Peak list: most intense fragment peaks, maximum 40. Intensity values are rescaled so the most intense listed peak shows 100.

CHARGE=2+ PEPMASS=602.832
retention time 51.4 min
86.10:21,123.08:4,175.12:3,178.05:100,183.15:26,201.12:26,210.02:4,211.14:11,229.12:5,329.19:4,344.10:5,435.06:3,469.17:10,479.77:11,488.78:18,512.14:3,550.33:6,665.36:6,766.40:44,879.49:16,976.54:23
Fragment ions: 86.10 -> imm(L/I); 175.12 -> y1; 183.15 -> internal LP-CO; 201.12 -> a2; 211.14 -> internal LP; 229.12 -> b2; 479.77 -> y8-H2O^2+; 488.78 -> y8^2+; 550.33 -> y4; 665.36 -> y5; 766.40 -> y6; 879.49 -> y7; 976.54 -> y8
Peptide: DLPLTDLVYR, 99%
Formula: C55H89N13O17 | Theoretical neutral mass: 1203.6499 Da | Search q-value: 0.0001 | Protein match: Phthiocerol/phthiodiolone dimycocerosyl transferase (RAM_03305, A0A9R0NR74) | Species: Amycolatopsis mediterranei

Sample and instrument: Taxonomy: Amycolatopsis mediterranei S699. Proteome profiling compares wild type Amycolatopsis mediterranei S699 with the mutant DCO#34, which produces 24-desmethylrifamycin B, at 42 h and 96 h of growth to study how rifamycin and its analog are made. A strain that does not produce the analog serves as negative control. Experimental condition: material: cells. Digestion protease: trypsin. The experiment used Q Exactive as its mass spectrometer.